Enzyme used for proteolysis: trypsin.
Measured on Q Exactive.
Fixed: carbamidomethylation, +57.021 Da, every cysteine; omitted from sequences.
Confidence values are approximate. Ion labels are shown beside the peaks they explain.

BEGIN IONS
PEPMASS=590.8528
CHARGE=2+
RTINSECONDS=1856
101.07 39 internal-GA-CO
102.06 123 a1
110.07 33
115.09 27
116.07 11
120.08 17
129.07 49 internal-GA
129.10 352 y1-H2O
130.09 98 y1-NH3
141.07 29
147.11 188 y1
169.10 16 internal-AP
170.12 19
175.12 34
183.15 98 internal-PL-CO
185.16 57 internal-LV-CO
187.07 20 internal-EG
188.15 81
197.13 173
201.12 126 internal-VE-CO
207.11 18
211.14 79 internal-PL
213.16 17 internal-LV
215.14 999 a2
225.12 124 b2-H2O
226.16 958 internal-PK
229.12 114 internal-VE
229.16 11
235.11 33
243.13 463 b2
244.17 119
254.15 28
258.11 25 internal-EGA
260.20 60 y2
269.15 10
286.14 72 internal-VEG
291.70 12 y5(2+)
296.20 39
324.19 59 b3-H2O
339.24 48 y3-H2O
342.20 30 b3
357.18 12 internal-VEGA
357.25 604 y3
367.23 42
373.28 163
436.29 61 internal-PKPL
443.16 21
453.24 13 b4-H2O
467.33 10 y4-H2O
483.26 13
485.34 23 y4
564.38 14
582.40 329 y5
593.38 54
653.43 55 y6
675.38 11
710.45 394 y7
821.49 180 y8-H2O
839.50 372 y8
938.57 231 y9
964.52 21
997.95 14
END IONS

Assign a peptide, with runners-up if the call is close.
ELVEGAPKPLK (prob. 0.99)

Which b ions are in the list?
b2 and b3.